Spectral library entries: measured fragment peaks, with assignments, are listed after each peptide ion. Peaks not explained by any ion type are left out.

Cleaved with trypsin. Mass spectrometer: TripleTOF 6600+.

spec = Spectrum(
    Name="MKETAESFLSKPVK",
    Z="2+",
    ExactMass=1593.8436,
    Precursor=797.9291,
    peaks=[(1594.847, 100, "p"), (1335.720, 13, "y12"), (1206.678, 11, "y11"), (129.101, 8, "y1-H2O"), (788.926, 8, "p-H2O^2"), (1034.586, 4, "y9"), (260.143, 4, "b2"), (789.416, 4, "p-NH3^2"), (1252.647, 4, "b11"), (343.228, 3, "y3"), (490.230, 3, "b4"), (724.880, 3, "b13^2"), (818.502, 3, "y7"), (905.548, 3, "y8"), (1105.605, 3, "y10"), (1448.739, 3, "b13"), (246.179, 2, "y2"), (1037.502, 2, "b9"), (1124.532, 2, "b10"), (1463.825, 2, "y13")]
)
P(correct): 0.99

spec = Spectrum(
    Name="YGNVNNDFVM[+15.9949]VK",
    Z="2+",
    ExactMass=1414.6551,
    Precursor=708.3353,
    peaks=[(982.469, 100, "y8"), (1415.667, 81, "p"), (335.134, 46, "b3"), (136.076, 38, "imm. Y"), (699.826, 35, "p-NH3^2"), (754.382, 30, "y6"), (406.208, 28, "a4"), (393.216, 27, "y3"), (868.427, 25, "y7"), (1081.529, 23, "y9"), (639.353, 18, "y5"), (918.464, 18, "y8-CH4SO"), (434.207, 15, "b4"), (492.284, 14, "y4"), (965.442, 13, "y8-NH3"), (147.111, 13, "y1"), (221.093, 10, "b2"), (548.243, 10, "b5"), (690.384, 9, "y6-CH4SO"), (246.182, 8, "y2"), (804.421, 8, "y7-CH4SO"), (907.356, 7, "b8-NH3"), (130.087, 6, "y1-NH3"), (214.117, 6, "internal NV"), (329.220, 6, "y3-CH4SO"), (531.227, 5, "b5-NH3"), (1006.441, 5, "b9-NH3"), (626.796, 5, "y11^2"), (645.257, 5, "b6-NH3"), (964.461, 5, "y8-H2O"), (1023.453, 5, "b9"), (1170.493, 5, "b10"), (1195.576, 5, "y10"), (228.169, 4, "y2-H2O"), (129.102, 2, "y1-H2O"), (1269.581, 2, "b11")]
)
P(correct): 0.99